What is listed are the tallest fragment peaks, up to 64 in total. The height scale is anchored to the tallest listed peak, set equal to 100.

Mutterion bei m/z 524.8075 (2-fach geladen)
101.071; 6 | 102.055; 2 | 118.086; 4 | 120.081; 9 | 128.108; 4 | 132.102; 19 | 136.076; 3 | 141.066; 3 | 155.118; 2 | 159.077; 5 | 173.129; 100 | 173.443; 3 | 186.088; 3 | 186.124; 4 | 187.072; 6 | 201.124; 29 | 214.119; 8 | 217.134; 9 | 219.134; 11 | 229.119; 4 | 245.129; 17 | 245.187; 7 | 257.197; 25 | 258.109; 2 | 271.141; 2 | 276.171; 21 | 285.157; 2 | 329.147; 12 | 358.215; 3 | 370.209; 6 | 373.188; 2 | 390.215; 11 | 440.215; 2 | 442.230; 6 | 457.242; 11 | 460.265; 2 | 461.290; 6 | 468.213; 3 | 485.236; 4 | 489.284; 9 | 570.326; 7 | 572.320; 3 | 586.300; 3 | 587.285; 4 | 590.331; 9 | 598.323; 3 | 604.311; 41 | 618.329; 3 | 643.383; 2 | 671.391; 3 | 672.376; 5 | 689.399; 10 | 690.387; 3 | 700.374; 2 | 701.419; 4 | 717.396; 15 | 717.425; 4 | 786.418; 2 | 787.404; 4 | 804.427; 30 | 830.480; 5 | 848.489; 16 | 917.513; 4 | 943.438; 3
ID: TVFKNVDLL
P(correct): 99%
PTMs: none
Molecular formula: C49H81N11O14
Theoretical neutral mass: 1047.5964 Da
Precursor mass error: +3.8 ppm
Share of listed intensity explained: 60%
Bond coverage: 6 of 8
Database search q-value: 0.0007
Taxon: Homo sapiens
Precursor neutral mass: 1047.600 Da
Order not shown by the fragments: T1-V2, K4-N5
Explained peaks: 120.081: imm F; 132.102: y1; 173.129: a2; 186.124: internal NV-CO; 201.124: b2; 214.119: internal NV; 229.119: internal DL; 245.187: y2; 276.171: internal FK; 329.147: internal NVD; 390.215: internal FKN; 442.230: internal NVDL; 457.242: internal KNVD; 489.284: internal VFKN; 572.320: b5-H2O; 590.331: b5; 671.391: b6-H2O; 672.376: b6-NH3; 689.399: b6; 701.419: y6; 786.418: b7-H2O; 787.404: b7-NH3; 804.427: b7; 830.480: y7-H2O; 848.489: y7; 917.513: b8

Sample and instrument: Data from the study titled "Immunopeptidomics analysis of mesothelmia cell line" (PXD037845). The sample originates from Homo sapiens. Sample preparation did not include digestion with a protease. Analysis was carried out on Orbitrap Fusion.